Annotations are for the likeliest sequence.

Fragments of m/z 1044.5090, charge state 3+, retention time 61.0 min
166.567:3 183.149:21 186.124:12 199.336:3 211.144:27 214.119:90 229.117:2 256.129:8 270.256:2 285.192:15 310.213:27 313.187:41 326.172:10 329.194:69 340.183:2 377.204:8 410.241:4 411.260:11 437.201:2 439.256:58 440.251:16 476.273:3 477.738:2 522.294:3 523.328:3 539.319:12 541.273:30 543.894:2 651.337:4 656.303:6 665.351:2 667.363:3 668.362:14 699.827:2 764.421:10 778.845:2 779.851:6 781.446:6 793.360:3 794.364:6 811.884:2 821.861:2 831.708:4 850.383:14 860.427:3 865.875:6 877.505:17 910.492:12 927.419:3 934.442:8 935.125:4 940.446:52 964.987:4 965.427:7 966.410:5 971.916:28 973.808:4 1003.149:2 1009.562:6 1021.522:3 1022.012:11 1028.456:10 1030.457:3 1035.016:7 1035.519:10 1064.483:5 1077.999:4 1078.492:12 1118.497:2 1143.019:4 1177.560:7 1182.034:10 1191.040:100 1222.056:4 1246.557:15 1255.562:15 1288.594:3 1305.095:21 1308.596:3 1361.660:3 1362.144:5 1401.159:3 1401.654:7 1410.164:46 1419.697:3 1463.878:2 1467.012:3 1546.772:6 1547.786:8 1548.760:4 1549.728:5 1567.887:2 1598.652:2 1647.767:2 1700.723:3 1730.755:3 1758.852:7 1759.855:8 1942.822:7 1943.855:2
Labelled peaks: 377.20 y3 | 476.27 y4 | 927.42 y7 | 1064.48 y8 | 779.85 y12++ | 1730.76 y14 | 865.88 y14++ | 1942.82 y16 | 971.92 y16++ | 1028.46 y17++ | 1078.00 y18++ | 1191.04 y20++ | 1255.56 y21++ | 1305.10 y22++ | 1410.16 y24++ | 940.45 y24+++ | 214.12 b2 | 313.19 b3 | 410.24 b4 | 523.33 b5 | 1288.59 y10-H2O | 1182.03 y20-H2O++ | 1246.56 y21-H2O++ | 1401.16 y24-H2O++ | 1401.65 y24-NH3++ | 186.12 a2 | 285.19 a3 | 183.15 int(PI-CO) | 211.14 int(PI) | 229.12 int(VE) | 310.21 int(LVP) | 326.17 int(VEP) | 439.26 int(PIVE) | 651.34 int(PEVIPD) | 665.35 int(PIVEPE)
Best match: (+43.01)-GLVPIVEPEVIPDGDHDLEHC(+57.02)QYVTEK (98%)
Elemental formula: C137H211N35O47S
Precursor error: +4.3 ppm
Matched intensity: 60%
Backbone bonds with an ion: 15 of 26
Observed mass: 3130.505 Da

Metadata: The sample under study is from Homo sapiens. Fragmentation | HCD.